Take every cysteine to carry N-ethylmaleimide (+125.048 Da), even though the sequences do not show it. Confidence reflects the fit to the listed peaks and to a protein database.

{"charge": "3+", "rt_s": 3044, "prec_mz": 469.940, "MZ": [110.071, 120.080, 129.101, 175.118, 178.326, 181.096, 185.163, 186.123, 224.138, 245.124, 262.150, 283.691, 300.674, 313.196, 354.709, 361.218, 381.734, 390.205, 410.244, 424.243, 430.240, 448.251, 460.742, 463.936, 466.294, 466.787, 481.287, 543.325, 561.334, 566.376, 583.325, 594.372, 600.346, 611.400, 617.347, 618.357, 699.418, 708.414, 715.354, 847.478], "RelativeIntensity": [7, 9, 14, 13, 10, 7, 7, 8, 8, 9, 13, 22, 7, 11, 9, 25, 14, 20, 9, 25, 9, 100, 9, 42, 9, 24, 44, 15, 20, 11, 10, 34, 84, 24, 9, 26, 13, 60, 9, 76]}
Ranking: no peptide assigned
Measured neutral mass: 1406.798 Da

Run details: Species listed for the study: Yarrowia lipolytica and Rhodotorula toruloides. Conditions of this sample: strain: IFO0880; material: cells; method: label-free data-dependent acquisition, Orbitrap Fusion Lumos. The proteins had been digested by trypsin. Ion dissociation was performed by HCD.